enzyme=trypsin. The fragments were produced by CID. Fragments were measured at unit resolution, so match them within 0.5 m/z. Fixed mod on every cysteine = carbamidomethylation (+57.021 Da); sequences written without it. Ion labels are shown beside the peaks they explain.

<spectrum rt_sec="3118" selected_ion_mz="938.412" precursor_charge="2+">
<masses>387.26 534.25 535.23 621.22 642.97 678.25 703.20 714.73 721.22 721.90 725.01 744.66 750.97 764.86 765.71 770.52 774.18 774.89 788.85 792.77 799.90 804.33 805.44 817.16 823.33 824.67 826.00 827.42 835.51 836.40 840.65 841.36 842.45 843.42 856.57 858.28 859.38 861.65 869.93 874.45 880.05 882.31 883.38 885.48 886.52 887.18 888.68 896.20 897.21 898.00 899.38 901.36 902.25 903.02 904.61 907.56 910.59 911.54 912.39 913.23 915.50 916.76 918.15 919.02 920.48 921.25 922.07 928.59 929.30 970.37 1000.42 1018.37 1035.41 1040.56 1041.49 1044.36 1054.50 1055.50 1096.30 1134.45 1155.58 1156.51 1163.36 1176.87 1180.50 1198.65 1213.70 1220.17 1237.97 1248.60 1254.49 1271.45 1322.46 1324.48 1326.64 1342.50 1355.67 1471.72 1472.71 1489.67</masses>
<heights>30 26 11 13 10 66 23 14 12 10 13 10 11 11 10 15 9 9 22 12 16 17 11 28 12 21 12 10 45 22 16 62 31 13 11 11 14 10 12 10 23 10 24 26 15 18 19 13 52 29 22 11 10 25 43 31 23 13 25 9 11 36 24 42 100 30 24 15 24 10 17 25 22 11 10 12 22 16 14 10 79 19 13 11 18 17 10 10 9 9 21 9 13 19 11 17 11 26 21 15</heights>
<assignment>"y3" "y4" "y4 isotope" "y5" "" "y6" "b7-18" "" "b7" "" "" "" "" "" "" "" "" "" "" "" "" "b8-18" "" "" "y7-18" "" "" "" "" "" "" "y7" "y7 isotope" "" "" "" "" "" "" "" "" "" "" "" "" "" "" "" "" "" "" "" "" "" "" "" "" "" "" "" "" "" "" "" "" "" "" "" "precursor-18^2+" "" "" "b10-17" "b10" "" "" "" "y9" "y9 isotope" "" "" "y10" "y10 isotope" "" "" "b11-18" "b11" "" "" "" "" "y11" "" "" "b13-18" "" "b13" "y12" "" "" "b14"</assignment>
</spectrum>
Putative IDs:
1) GTSDCTVTNVYGSFPDR (99%)
Formula: C78H118N22O30S | Theoretical neutral mass: 1874.8105 Da | Share of listed intensity explained: 31% | Precursor neutral mass: 1874.809 Da | Order not shown by the fragments: G1-C5, N9-V10, P15-R17